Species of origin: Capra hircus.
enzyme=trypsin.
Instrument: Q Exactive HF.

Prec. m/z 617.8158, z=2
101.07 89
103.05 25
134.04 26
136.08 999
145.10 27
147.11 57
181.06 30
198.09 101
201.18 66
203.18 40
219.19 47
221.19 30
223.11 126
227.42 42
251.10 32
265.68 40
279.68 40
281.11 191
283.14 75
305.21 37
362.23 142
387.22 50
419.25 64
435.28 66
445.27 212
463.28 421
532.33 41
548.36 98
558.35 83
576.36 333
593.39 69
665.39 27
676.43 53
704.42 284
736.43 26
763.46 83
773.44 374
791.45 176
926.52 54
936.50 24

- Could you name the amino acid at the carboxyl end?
  D, aspartate.

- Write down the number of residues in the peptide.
  Peptide length = 8 residues.

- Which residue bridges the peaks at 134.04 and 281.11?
  Gap: 147.07 | Match: phenylalanine (F) | Residue mass: 147.07

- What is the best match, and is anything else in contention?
  [iTRAQ8plex]-GTLQSYFD - confident, 99%

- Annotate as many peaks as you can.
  {"Q immonium": 101.07, "y1": 134.04, "Y immonium": 136.08, "int. SY-CO": 223.11, "int. SY": 251.10, "y2": 281.11, "cleaved tag": 305.21, "b1": 362.23, "a2": 435.28, "b2-H2O": 445.27, "b2": 463.28, "a3": 548.36, "b3-H2O": 558.35, "b3": 576.36, "a4": 676.43, "b4": 704.42, "a5": 763.46, "b5-H2O": 773.44, "b5": 791.45, "b6-H2O": 936.50}

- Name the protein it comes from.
  Glycine amidinotransferase (GATM, A0A452EZU8), residues 416 to 423.

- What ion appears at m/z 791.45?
  The ion b5 accounts for m/z 791.45: the first 5 residues (GTLQS), charge 1+.